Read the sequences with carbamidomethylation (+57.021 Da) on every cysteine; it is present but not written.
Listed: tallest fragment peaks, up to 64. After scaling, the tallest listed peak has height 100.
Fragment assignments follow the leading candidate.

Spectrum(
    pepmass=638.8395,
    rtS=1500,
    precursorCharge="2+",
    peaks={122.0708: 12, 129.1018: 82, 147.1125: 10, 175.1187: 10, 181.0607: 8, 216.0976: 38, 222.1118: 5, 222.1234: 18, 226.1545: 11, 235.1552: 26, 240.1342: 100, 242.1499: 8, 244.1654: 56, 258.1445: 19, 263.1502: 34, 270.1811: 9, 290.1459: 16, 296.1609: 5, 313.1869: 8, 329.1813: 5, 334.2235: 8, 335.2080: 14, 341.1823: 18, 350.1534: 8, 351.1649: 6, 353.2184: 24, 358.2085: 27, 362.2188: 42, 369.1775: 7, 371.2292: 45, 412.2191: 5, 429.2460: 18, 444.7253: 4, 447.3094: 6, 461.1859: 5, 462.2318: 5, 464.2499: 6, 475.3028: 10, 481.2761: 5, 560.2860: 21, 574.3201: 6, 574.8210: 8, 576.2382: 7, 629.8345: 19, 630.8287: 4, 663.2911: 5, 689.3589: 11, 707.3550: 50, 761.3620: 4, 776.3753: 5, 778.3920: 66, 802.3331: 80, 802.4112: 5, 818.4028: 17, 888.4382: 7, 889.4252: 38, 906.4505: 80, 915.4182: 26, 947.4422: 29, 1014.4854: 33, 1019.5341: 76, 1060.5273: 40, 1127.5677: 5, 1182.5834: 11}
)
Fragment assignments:
147.1125,y1 +K
244.1654,y2 +P
358.2085,y3 +N
429.2460,y4 +A
560.2860,y5 +M
707.3550,y6 +F
778.3920,y7 +A
906.4505,y8 +Q
1019.5341,y9 +I
574.3201,y10 2+ +K
258.1445,b2 +EK
371.2292,b3 +I
129.1018,y1-H2O
226.1545,y2-H2O
341.1823,y3-NH3
412.2191,y4-NH3
761.3620,y7-NH3
889.4252,y8-NH3
240.1342,b2-H2O
353.2184,b3-H2O
481.2761,b4-H2O
629.8345,precursor-H2O 2+
242.1499,int IQ
313.1869,int IQA
350.1534,int AFM
574.8210,y10 2+ iso1
Candidate: EKIQAFMANPK
Assignment confidence: firm, 99%
Modifications: none
Molecular formula: C57H93N15O16S
Monoisotopic mass: 1275.6645 Da
Explained intensity: 58%
Backbone bonds with an ion: 10 of 10
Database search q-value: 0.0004
Protein: Dipeptidyl-peptidase (Fjoh_0416, A5FMW8)
Taxon: Flavobacterium johnsoniae

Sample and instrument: The sample was prepared from Flavobacterium johnsoniae UW101. The sample: strain: UW101; extract: SDS-PAGE gel bands, trypsin digest. The peptides come from proteins digested with trypsin. Mass spectrometer used: Orbitrap Fusion Lumos.